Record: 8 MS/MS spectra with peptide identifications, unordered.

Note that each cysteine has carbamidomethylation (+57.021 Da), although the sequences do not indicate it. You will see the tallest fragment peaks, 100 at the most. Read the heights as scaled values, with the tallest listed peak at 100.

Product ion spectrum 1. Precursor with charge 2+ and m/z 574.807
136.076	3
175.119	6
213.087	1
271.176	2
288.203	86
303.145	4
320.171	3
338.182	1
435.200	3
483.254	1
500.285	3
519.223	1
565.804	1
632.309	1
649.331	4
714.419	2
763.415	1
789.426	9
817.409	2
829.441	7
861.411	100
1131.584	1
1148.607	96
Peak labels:
| m/z | ion |
|---|---|
| 175.12 | y1 |
| 288.20 | y2 |
| 500.29 | y4 |
| 714.42 | y6 |
| 829.44 | y7 |
| 320.17 | b2 |
| 435.20 | b3 |
| 649.33 | b5 |
| 861.41 | b7 |
| 271.18 | y2-NH3 |
| 483.25 | y4-NH3 |
| 303.15 | b2-NH3 |
| 519.22 | b4-NH3 |
| 632.31 | b5-NH3 |
| 565.80 | precursor-H2O^2 |
| 1148.61 | precursor |
| 213.09 | int PD |
| 136.08 | immonium Y |
Sequences that fit:
1. YRDTLPDIR (confidence 99%)
Backbone bonds with an ion: 5 of 8
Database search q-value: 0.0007

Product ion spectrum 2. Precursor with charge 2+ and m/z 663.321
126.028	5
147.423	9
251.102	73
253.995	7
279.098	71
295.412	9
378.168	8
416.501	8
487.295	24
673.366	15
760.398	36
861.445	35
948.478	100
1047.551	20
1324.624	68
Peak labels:
| m/z | ion |
|---|---|
| 673.37 | y6 |
| 760.40 | y7 |
| 861.45 | y8 |
| 948.48 | y9 |
| 1047.55 | y10 |
| 279.10 | b2 |
| 378.17 | b3 |
| 251.10 | a2 |
Sequences that fit:
1. DYVSTSADIQAR (confidence 99%)
Backbone bonds with an ion: 5 of 11
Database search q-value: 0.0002
Protein match: Uncharacterized protein LOC113496400 (LOC113496400, A0A7E5VSS2)
Protein's organism: Trichoplusia ni

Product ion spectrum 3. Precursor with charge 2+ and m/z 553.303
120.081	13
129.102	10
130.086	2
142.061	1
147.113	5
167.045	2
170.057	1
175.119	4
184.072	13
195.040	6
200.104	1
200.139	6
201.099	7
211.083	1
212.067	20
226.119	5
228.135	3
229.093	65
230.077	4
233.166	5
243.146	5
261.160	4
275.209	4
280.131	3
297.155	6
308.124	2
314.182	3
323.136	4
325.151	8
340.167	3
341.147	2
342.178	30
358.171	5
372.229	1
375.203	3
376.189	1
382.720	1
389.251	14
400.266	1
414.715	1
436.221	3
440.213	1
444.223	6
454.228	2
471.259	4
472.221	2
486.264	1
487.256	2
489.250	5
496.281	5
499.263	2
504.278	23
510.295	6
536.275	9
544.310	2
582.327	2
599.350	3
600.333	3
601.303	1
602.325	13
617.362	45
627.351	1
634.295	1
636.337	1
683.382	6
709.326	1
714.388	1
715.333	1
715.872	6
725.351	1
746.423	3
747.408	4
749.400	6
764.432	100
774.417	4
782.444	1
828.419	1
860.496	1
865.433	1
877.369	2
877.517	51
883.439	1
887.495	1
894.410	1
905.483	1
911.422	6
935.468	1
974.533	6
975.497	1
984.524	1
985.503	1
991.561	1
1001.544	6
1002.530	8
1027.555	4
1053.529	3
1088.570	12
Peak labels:
| m/z | ion |
|---|---|
| 147.11 | y1 |
| 275.21 | y2 |
| 389.25 | y3 |
| 504.28 | y4 |
| 617.36 | y5 |
| 764.43 | y6 |
| 382.72 | y6^2 |
| 877.52 | y7 |
| 991.56 | y8 |
| 496.28 | y8^2 |
| 229.09 | b2 |
| 342.18 | b3 |
| 489.25 | b4 |
| 602.33 | b5 |
| 129.10 | y1-H2O |
| 130.09 | y1-NH3 |
| 372.23 | y3-NH3 |
| 486.26 | y4-H2O |
| 487.26 | y4-NH3 |
| 599.35 | y5-H2O |
| 600.33 | y5-NH3 |
| 746.42 | y6-H2O |
| 747.41 | y6-NH3 |
| 860.50 | y7-NH3 |
| 974.53 | y8-NH3 |
| 211.08 | b2-H2O |
| 212.07 | b2-NH3 |
| 325.15 | b3-NH3 |
| 472.22 | b4-NH3 |
| 201.10 | a2 |
| 314.18 | a3 |
| 200.14 | int NL-CO |
| 228.14 | int NL |
| 230.08 | int DN |
| 233.17 | int LF-CO |
| 243.15 | int NK |
| 261.16 | int LF |
| 358.17 | int DNK |
| 375.20 | int NLF |
| 376.19 | int FID |
| 471.26 | int IDNK |
| 120.08 | immonium F |
Sequences that fit:
1. NNLFIDNKK (confidence 99%)
Backbone bonds with an ion: 8 of 8
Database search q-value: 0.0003
Protein match: Elongator complex protein 1 (LOC113503364, A0A7E5WLQ1)
Protein's organism: Trichoplusia ni

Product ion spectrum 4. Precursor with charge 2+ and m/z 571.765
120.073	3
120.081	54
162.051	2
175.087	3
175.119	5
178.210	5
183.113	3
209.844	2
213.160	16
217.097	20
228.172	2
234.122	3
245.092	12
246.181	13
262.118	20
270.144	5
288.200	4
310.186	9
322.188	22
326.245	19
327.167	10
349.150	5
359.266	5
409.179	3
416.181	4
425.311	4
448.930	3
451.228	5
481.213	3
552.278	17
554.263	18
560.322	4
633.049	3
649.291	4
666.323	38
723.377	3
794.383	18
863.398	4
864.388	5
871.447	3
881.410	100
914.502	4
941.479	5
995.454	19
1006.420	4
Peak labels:
| m/z | ion |
|---|---|
| 175.12 | y1 |
| 322.19 | y2 |
| 451.23 | y3 |
| 552.28 | y4 |
| 666.32 | y5 |
| 794.38 | y6 |
| 881.41 | y7 |
| 995.45 | y8 |
| 262.12 | b2 |
| 349.15 | b3 |
| 649.29 | y5-NH3 |
| 863.40 | y7-H2O |
| 864.39 | y7-NH3 |
| 245.09 | b2-NH3 |
| 234.12 | a2 |
| 120.08 | immonium F |
Sequences that fit:
1. FNSQNTEFR (confidence 99%)
Backbone bonds with an ion: 8 of 8
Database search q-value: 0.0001
Protein match: Pentatricopeptide repeat-containing protein 2, mitochondrial-like (LOC113504744, A0A7E5WRQ0)
Protein's organism: Trichoplusia ni

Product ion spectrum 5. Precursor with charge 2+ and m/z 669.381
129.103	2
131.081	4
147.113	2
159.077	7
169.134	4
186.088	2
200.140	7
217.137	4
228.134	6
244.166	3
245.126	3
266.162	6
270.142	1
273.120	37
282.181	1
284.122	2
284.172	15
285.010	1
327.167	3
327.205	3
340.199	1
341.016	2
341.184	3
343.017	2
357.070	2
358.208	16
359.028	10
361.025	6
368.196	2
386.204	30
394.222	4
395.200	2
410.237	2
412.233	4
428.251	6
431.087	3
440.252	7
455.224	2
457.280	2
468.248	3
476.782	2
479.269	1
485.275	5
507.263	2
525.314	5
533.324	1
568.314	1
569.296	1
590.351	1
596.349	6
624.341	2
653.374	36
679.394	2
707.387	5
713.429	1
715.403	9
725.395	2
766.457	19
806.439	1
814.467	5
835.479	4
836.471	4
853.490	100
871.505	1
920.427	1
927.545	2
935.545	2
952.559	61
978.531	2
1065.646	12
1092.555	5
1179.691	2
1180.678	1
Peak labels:
| m/z | ion |
|---|---|
| 147.11 | y1 |
| 284.17 | y2 |
| 412.23 | y3 |
| 525.31 | y4 |
| 596.35 | y5 |
| 653.37 | y6 |
| 766.46 | y7 |
| 853.49 | y8 |
| 952.56 | y9 |
| 476.78 | y9^2 |
| 1065.65 | y10 |
| 533.32 | y10^2 |
| 1179.69 | y11 |
| 590.35 | y11^2 |
| 159.08 | b2 |
| 273.12 | b3 |
| 386.20 | b4 |
| 485.28 | b5 |
| 129.10 | y1-H2O |
| 266.16 | y2-H2O |
| 394.22 | y3-H2O |
| 395.20 | y3-NH3 |
| 835.48 | y8-H2O |
| 836.47 | y8-NH3 |
| 368.20 | b4-H2O |
| 468.25 | b5-NH3 |
| 131.08 | a2 |
| 245.13 | a3 |
| 358.21 | a4 |
| 457.28 | a5 |
| 186.09 | int AN |
| 200.14 | int NL-CO |
| 228.13 | int NL |
| 327.21 | int NLV |
Sequences that fit:
1. SANLVSLGALQHK (confidence 99%)
Backbone bonds with an ion: 11 of 12
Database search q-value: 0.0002
Protein match: DNA-directed RNA polymerase III subunit RPC4 isoform X1 (LOC113502142, A0A7E5WF68)
Protein's organism: Trichoplusia ni

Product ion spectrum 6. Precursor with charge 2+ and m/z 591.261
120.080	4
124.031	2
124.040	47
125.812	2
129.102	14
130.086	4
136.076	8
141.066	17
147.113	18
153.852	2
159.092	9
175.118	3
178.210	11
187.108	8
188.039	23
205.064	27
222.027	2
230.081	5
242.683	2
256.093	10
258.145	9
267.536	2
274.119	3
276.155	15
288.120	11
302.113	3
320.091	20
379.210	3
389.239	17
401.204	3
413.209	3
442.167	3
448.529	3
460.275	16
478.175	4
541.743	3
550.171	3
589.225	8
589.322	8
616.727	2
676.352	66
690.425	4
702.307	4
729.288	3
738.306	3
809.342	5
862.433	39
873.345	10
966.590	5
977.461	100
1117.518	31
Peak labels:
| m/z | ion |
|---|---|
| 147.11 | y1 |
| 276.16 | y2 |
| 389.24 | y3 |
| 460.28 | y4 |
| 589.32 | y5 |
| 676.35 | y6 |
| 862.43 | y7 |
| 977.46 | y8 |
| 205.06 | b2 |
| 320.09 | b3 |
| 129.10 | y1-H2O |
| 130.09 | y1-NH3 |
| 258.15 | y2-H2O |
| 141.07 | b2-CH4SO |
| 256.09 | b3-CH4SO |
| 729.29 | b7-CH4SO |
| 274.12 | int WS |
| 288.12 | int SEA |
| 302.11 | int DW |
| 401.20 | int SEAL |
| 159.09 | immonium W |
Sequences that fit:
1. GM(ox)DWSEALEK (confidence 99%)
Backbone bonds with an ion: 8 of 9
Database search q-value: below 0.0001
Protein match: Protein strawberry notch isoform X1 (LOC113494396, A0A7E5VJK9)
Protein's organism: Trichoplusia ni

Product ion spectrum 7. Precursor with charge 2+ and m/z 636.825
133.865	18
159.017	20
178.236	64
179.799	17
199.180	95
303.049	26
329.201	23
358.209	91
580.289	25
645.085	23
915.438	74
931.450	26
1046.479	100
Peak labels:
| m/z | ion |
|---|---|
| 358.21 | y3 |
| 931.45 | y8 |
| 1046.48 | y9 |
| 580.29 | y10^2 |
| 915.44 | b8 |
| 199.18 | a2 |
Sequences that fit:
1. LLDDTKNDPNK (confidence 90%)
Backbone bonds with an ion: 4 of 10
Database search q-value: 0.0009

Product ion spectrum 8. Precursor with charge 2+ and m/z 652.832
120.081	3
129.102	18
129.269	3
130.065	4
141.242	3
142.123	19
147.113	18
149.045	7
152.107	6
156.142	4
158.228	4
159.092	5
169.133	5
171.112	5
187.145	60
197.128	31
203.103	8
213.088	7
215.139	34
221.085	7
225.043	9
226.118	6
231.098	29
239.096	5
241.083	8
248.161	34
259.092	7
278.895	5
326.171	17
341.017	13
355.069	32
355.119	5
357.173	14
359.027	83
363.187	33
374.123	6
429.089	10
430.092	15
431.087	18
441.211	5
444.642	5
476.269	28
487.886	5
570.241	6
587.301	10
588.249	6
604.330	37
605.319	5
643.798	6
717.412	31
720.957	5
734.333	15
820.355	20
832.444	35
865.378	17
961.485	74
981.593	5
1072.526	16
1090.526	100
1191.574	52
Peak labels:
| m/z | ion |
|---|---|
| 147.11 | y1 |
| 248.16 | y2 |
| 363.19 | y3 |
| 476.27 | y4 |
| 604.33 | y5 |
| 717.41 | y6 |
| 832.44 | y7 |
| 961.49 | y8 |
| 1090.53 | y9 |
| 1191.57 | y10 |
| 215.14 | b2 |
| 588.25 | b5 |
| 129.10 | y1-H2O |
| 587.30 | y5-NH3 |
| 1072.53 | y9-H2O |
| 197.13 | b2-H2O |
| 326.17 | b3-H2O |
| 570.24 | b5-H2O |
| 187.15 | a2 |
| 203.10 | int TE-CO |
| 213.09 | int TE-H2O |
| 231.10 | int TE |
| 241.08 | int EE-H2O |
| 259.09 | int EE |
Sequences that fit:
1. LTEEDIQIDTK (confidence 99%)
Backbone bonds with an ion: 10 of 10
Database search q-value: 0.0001
Protein match: 28S ribosomal protein S22, mitochondrial (LOC113491756, A0A7E5V8U9)
Protein's organism: Trichoplusia ni

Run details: Species listed for the study: Spodoptera frugiperda and Trichoplusia ni. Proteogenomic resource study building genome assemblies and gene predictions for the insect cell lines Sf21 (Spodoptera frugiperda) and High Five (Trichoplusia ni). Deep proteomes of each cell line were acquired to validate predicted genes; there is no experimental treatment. The protease used was trypsin. Charge deconvolution was applied to those fragments whose charge was readable.